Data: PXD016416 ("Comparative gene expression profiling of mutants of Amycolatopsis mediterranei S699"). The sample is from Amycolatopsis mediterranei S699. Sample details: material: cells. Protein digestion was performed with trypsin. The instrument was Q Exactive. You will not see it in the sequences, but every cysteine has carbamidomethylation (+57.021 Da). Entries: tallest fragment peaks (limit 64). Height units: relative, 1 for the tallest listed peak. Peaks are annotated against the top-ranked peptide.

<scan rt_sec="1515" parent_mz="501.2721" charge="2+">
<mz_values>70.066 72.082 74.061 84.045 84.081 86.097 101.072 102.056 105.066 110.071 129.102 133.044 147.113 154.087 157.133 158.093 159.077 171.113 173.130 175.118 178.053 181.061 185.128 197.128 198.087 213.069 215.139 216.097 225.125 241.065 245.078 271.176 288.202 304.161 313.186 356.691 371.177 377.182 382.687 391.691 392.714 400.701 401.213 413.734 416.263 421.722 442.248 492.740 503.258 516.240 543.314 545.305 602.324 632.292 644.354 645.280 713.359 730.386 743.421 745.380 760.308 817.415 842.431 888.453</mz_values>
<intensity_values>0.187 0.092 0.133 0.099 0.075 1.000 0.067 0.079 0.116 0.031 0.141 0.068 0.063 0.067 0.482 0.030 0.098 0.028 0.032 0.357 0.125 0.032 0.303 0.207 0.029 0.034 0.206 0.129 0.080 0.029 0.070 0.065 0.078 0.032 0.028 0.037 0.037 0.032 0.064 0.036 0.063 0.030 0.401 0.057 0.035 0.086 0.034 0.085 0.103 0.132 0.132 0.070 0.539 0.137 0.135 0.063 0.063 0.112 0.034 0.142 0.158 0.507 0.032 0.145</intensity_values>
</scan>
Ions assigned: 175.118 y1 +R | 288.202 y2 +L | 416.263 y3 +Q | 545.305 y4 +E | 602.324 y5 +G | 730.386 y6 +Q | 817.415 y7 +S | 888.453 y8 +A | 185.128 b2 +LA | 158.093 y1-NH3 | 271.176 y2-NH3 | 713.359 y6-NH3 | 356.691 y6-H2O^2 | 400.701 y7-NH3^2 | 157.133 a2 | 159.077 internal AS | 198.087 internal SQ-H2O | 216.097 internal SQ | 84.045 immonium E-H2O | 86.097 immonium L/I | 101.072 immonium Q | 102.056 immonium E
Suggested sequence: LASQGEQLR (99%)
Modifications: none
Molecular formula: C41H72N14O15
Theoretical neutral mass: 1000.5302 Da
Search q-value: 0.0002
From protein: asparagine synthase (glutamine-hydrolyzing) (RAM_09595, A0A9R0U788)
Protein positions: 279-287
Order taken from the database: none